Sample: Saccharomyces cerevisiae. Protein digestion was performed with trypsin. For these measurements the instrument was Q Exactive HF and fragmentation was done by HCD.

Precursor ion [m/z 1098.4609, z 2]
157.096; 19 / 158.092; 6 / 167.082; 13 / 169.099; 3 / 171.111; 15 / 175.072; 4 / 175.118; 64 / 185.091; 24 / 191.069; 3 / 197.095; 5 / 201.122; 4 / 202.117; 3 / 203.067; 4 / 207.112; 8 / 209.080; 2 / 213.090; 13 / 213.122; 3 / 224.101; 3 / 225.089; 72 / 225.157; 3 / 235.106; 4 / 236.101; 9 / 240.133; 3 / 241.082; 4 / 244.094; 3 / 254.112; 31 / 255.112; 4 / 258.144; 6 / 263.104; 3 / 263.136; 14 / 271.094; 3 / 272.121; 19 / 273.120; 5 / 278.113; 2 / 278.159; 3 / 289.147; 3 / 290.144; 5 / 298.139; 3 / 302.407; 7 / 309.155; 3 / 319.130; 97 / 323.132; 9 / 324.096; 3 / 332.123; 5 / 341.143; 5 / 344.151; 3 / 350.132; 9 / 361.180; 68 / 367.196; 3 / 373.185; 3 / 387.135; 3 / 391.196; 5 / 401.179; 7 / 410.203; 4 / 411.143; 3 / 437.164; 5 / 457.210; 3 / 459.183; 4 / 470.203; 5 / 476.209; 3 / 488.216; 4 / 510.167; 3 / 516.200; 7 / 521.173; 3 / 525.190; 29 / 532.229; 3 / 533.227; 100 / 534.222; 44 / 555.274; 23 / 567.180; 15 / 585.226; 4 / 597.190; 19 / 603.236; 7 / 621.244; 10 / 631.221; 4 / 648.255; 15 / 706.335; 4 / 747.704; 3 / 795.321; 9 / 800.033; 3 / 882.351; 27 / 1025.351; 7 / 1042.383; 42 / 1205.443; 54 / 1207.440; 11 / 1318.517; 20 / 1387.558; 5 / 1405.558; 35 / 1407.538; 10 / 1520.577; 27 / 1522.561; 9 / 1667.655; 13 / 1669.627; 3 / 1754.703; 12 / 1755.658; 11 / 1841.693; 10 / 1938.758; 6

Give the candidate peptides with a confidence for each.
  GLSPSSFDSLYC(+57.02)SFDGDADR [0.99]

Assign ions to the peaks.
157.10 [internal SP-CO] | 158.09 [y1-NH3] | 167.08 [internal SP-H2O] | 171.11 [b2] | 175.12 [y1] | 185.09 [internal SP] | 201.12 [internal LS] | 203.07 [internal DS] | 207.11 [internal SF-CO] | 235.11 [internal SF] | 240.13 [b3-H2O] | 254.11 [internal SPS-H2O] | 258.14 [b3] | 272.12 [internal SPS] | 273.12 [y2-NH3] | 290.14 [y2] | 332.12 [internal SFD-H2O] | 344.15 [y3-NH3] | 350.13 [internal SFD] | 361.18 [y3] | 437.16 [internal SSFD] | 459.18 [y4-NH3] | 476.21 [y4] | 516.20 [y5-NH3] | 533.23 [y5] | 621.24 [internal PSSFDS] | 631.22 [y6-NH3] | 648.26 [y6] | 795.32 [y7] | 882.35 [y8] | 1025.35 [y9-NH3] | 1042.38 [y9] | 1205.44 [y10] | 1318.52 [y11] | 1387.56 [y12-H2O] | 1405.56 [y12] | 1520.58 [y13] | 1667.66 [y14] | 1938.76 [y17]